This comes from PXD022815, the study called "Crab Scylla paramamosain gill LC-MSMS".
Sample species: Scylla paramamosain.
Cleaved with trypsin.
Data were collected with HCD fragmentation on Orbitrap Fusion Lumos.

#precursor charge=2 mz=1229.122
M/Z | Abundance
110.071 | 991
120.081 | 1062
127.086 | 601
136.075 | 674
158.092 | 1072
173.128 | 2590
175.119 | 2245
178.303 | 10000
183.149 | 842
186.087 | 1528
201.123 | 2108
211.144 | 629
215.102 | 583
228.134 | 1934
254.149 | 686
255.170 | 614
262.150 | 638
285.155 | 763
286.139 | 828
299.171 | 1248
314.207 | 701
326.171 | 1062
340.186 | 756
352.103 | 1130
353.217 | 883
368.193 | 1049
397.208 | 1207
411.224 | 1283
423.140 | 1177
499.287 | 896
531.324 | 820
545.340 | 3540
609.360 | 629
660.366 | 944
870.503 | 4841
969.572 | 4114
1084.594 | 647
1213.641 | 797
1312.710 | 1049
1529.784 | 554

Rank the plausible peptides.
SLINAVDDTTDVEDVPIDAVISR
Match probability: 0.99

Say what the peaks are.
y1-NH3 = 158.092 | a2 = 173.128 | y1 = 175.119 | internal PI-CO = 183.149 | internal NA = 186.087 | b2 = 201.123 | internal PI = 211.144 | internal VD = 215.102 | internal IN = 228.134 | y2 = 262.150 | internal NAV = 285.155 | internal AVD = 286.139 | internal INA = 299.171 | b3 = 314.207 | internal PID = 326.171 | internal PIDA = 397.208 | b4-NH3 = 411.224 | b5 = 499.287 | y5 = 545.340 | internal PIDAVI = 609.360 | y6 = 660.366 | y8 = 870.503 | y9 = 969.572 | y10 = 1084.594 | y11 = 1213.641 | y12 = 1312.710

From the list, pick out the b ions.
b2, b3 and b5.